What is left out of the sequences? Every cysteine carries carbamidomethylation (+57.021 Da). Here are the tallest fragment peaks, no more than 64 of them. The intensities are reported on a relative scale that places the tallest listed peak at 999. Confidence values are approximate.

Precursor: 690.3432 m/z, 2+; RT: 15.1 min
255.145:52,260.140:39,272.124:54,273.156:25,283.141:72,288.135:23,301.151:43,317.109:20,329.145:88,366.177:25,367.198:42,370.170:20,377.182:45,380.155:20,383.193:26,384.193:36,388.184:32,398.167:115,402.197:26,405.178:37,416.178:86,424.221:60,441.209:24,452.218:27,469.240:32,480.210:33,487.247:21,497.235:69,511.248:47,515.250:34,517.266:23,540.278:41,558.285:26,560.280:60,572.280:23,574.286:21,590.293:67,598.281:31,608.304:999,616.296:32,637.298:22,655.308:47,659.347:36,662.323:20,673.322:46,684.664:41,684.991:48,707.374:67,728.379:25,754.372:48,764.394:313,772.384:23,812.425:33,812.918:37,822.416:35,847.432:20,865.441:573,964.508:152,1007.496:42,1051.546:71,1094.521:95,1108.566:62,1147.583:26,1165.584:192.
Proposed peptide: DVGGSVTGVPSGYGK
Reliability: 0.99
Intensity explained: 75% | Order not fixed by the main ion series: D1-V2, Y13-K15
Annotation: 272.124 b(3), 301.151 a(4), 329.145 b(4), 367.198 y(3), 388.184 a(5), 398.167 b(5)-H2O, 405.178 internal-PSGY, 416.178 b(5), 424.221 y(4), 497.235 b(6)-H2O, 511.248 y(5), 515.250 b(6), 517.266 y(11)-H2O++, 574.286 y(13)-H2O++, 590.293 y(6)-H2O, 598.281 b(7)-H2O, 608.304 y(6), 616.296 b(7), 655.308 b(8)-H2O, 673.322 b(8), 707.374 y(7), 754.372 b(9)-H2O, 764.394 y(8), 772.384 b(9), 847.432 y(9)-H2O, 865.441 y(9), 964.508 y(10), 1051.546 y(11), 1108.566 y(12), 1147.583 y(13)-H2O, 1165.584 y(13)

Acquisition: The analysed material came from Myxococcus xanthus. Experimental condition: material: cells; treatment: biotin 100 µM and cephalexin 35 µg/ml; time: 4 h; medium: 1% CTT liquid medium; extract: streptavidin enrichment of biotinylated proteins, on-bead tryptic digest. Cleavage enzyme: trypsin. The spectra come from Orbitrap Exploris 480, and fragmentation was by HCD.